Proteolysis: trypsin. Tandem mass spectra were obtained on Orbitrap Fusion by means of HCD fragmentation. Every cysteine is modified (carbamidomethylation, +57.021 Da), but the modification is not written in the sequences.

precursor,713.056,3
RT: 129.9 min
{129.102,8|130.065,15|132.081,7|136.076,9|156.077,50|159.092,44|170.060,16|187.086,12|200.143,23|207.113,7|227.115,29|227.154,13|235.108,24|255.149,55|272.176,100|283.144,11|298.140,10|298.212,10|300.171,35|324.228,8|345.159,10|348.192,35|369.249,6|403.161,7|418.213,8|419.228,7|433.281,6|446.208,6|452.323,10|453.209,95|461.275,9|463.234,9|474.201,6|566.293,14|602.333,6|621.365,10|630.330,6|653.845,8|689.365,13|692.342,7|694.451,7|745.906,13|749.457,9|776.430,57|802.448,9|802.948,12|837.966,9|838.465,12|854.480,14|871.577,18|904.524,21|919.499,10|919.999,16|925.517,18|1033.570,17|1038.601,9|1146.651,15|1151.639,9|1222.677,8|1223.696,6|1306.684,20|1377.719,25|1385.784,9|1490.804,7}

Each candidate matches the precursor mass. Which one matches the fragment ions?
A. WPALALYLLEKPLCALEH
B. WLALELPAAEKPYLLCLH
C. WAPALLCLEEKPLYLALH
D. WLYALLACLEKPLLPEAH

D.

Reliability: 99%
Ion assignments: {"156.077": "y1 +H", "227.115": "y2 +A", "453.209": "y4 +PE", "566.293": "y5 +L", "776.430": "y7 +PL", "904.524": "y8 +K", "1033.570": "y9 +E", "1146.651": "y10 +L", "1306.684": "y11 +C", "653.845": "y11(2+)", "1377.719": "y12 +A", "689.365": "y12(2+)", "1490.804": "y13 +L", "745.906": "y13(2+)", "802.448": "y14(2+) +L", "837.966": "y15(2+) +A", "919.499": "y16(2+) +Y", "300.171": "b2 +WL", "463.234": "b3 +Y", "272.176": "a2", "207.113": "int YA-CO", "235.108": "int YA", "298.140": "int PEA", "298.212": "int ALL", "324.228": "int PLL", "345.159": "int LAC", "348.192": "int LYA", "369.249": "int ALLA", "452.323": "int KPLL", "461.275": "int LYAL", "474.201": "int ACLE", "621.365": "int PLLPEA", "136.076": "imm. Y", "159.092": "imm. W", "802.948": "y14(2+)+i", "838.465": "y15(2+)+i", "919.999": "y16(2+)+i"}